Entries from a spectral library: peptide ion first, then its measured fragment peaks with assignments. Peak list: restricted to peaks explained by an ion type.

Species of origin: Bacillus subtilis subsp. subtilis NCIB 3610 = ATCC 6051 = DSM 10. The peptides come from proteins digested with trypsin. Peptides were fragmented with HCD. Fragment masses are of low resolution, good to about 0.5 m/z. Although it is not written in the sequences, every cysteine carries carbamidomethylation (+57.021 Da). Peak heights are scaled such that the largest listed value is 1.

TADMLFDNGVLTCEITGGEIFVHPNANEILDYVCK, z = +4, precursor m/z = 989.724
288.10: 0.70 (b(3))
290.08: 0.39 (y(2)-NH3)
307.09: 0.63 (y(2))
406.17: 0.22 (y(3))
419.15: 0.24 (b(4))
504.22: 0.53 (a(5))
532.24: 0.49 (b(5))
533.15: 0.22 (b(5) 13C)
569.20: 0.33 (y(4))
570.23: 0.16 (y(4) 13C)
794.28: 0.26 (b(7))
797.28: 0.22 (y(6))
910.38: 0.52 (y(7))
911.54: 0.17 (y(7) 13C)
1059.44: 0.23 (y(18)++)
1064.41: 0.35 (b(10))
1065.55: 0.23 (b(10) 13C)
1088.12: 1.00 (y(19)++)
1138.45: 0.38 (y(20)++)
Probability: 99%

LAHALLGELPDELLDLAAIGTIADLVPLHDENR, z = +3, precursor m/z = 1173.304
289.13: 0.09 (y(2))
322.20: 0.28 (b(3))
393.20: 0.21 (b(4))
418.15: 0.09 (y(3))
478.22: 0.06 (a(5))
506.23: 0.32 (b(5))
507.17: 0.11 (b(5) 13C)
533.12: 0.09 (y(4))
619.31: 0.42 (b(6))
620.34: 0.11 (b(6) 13C)
670.24: 0.11 (y(5))
800.87: 0.13 (b(15)++)
880.36: 1.00 (y(7))
881.43: 0.35 (y(7) 13C)
893.04: 0.07 (b(17)++)
918.46: 0.33 (b(9))
919.49: 0.22 (b(9) 13C)
928.43: 0.11 (b(18)++)
979.38: 0.17 (y(8))
980.47: 0.10 (y(8) 13C)
1092.57: 0.11 (y(9))
1167.28: 0.06 (parent-H2O+++)
Probability: 99%

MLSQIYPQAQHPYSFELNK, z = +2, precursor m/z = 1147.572
217.15: 0.45 (a(2))
245.14: 0.59 (b(2))
261.06: 0.44 (y(2))
314.15: 0.15 (b(3)-H2O)
332.10: 0.17 (b(3))
357.16: 0.11 (y(3)-NH3)
374.13: 0.29 (y(3))
442.18: 0.34 (b(4)-H2O)
460.13: 0.76 (b(4))
503.27: 0.15 (y(4))
545.20: 0.26 (a(5))
555.32: 0.06 (b(5)-H2O)
556.11: 0.11 (b(5)-NH3)
573.23: 0.52 (b(5))
574.31: 0.07 (b(5) 13C)
650.16: 0.16 (y(5))
736.36: 0.18 (b(6))
737.20: 0.21 (y(6))
738.14: 0.06 (y(6) 13C)
779.69: 0.35 (y(13)++ or b(13)++)
997.44: 1.00 (y(8))
998.42: 0.29 (y(8) 13C)
1134.36: 0.21 (y(9))
1135.46: 0.08 (y(9) 13C)
1138.75: 0.18 (parent-H2O++)
Probability: 99%

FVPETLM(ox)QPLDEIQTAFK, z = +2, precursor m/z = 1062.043
219.16: 0.45 (a(2))
247.12: 0.20 (b(2))
276.17: 0.25 (y(2)-H2O)
294.24: 0.36 (y(2))
326.20: 0.14 (b(3)-H2O)
365.19: 0.19 (y(3))
455.09: 0.13 (b(4)-H2O)
466.17: 0.33 (y(4))
594.24: 0.40 (y(5))
595.22: 0.11 (y(5) 13C)
707.34: 0.19 (y(6))
836.34: 0.14 (y(7))
951.42: 0.13 (y(8))
1144.51: 0.13 (y(10)-NH3 or a(10))
1161.53: 1.00 (y(10))
Probability: 99%